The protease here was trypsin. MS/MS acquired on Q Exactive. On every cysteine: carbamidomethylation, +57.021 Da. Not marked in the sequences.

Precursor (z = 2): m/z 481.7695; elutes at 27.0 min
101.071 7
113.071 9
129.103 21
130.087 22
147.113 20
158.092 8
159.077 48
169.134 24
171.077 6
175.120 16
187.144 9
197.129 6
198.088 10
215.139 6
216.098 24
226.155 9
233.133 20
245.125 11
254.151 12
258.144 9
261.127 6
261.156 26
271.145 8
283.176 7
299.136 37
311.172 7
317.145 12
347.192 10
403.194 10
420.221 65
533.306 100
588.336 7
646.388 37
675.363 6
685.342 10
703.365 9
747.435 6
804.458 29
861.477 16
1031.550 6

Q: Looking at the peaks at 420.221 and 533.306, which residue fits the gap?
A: Subtraction gives 113.085, which matches the residue mass of leucine or isoleucine (L/I) (113.084).

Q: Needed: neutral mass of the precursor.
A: It comes to 961.524 Da, via (m/z − 1.00728) × 2.

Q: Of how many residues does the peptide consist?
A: The peptide has 10 residues.

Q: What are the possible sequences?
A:
* TGGTILGTSR, probability 99%

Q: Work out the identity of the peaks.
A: 175.120 -> y1, 420.221 -> y4, 533.306 -> y5, 646.388 -> y6, 747.435 -> y7, 804.458 -> y8, 861.477 -> y9, 159.077 -> b2, 216.098 -> b3, 317.145 -> b4, 158.092 -> y1-NH3, 245.125 -> y2-NH3, 403.194 -> y4-NH3, 198.088 -> b3-H2O, 299.136 -> b4-H2O, 187.144 -> TI-CO internal, 197.129 -> TI-H2O internal, 215.139 -> TI internal

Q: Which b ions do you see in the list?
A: b2, b3 and b4.